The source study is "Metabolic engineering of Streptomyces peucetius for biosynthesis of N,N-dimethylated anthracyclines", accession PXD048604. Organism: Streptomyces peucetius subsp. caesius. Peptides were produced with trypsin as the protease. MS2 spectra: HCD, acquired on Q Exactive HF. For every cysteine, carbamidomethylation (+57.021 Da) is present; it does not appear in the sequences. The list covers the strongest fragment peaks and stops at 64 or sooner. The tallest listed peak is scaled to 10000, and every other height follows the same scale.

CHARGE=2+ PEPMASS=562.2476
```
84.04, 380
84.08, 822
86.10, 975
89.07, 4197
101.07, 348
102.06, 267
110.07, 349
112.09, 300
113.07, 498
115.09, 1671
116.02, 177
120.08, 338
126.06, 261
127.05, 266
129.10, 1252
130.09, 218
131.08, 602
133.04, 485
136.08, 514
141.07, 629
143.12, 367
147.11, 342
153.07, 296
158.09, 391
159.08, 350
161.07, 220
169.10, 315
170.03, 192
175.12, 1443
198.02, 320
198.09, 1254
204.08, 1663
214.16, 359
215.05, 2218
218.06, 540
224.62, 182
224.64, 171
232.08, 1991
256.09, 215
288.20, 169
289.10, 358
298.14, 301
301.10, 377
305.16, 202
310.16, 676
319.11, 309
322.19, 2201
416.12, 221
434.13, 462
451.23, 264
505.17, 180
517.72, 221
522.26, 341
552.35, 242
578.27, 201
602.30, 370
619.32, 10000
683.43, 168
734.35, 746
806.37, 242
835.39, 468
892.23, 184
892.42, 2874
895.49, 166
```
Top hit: ACGTDPAEFR - high
Modified residues: only the fixed ones; Elemental formula: C46H70N14O17S; Calculated monoisotopic mass: 1122.4764 Da; Explained intensity: 61%; Cleavages seen: 8 of 9; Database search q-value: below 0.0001; Neutral mass: 1122.481 Da
Identified fragments: 84.04 [immonium E-H2O]; 102.06 [immonium E]; 112.09 [immonium R-NH3]; 120.08 [immonium F]; 131.08 [int. GT-CO]; 133.04 [immonium C(cam)]; 141.07 [int. GT-H2O]; 158.09 [y1-NH3]; 159.08 [int. GT]; 169.10 [int. PA]; 175.12 [y1]; 204.08 [a2]; 218.06 [int. CG]; 232.08 [b2]; 289.10 [b3]; 298.14 [int. PAE]; 301.10 [int. CGT-H2O]; 305.16 [y2-NH3]; 310.16 [y5++]; 319.11 [int. CGT]; 322.19 [y2]; 434.13 [int. CGTD]; 451.23 [y3]; 505.17 [b5]; 517.72 [y9-H2O++]; 522.26 [y4]; 602.30 [y5-NH3]; 619.32 [y5]; 734.35 [y6]; 835.39 [y7]; 892.42 [y8]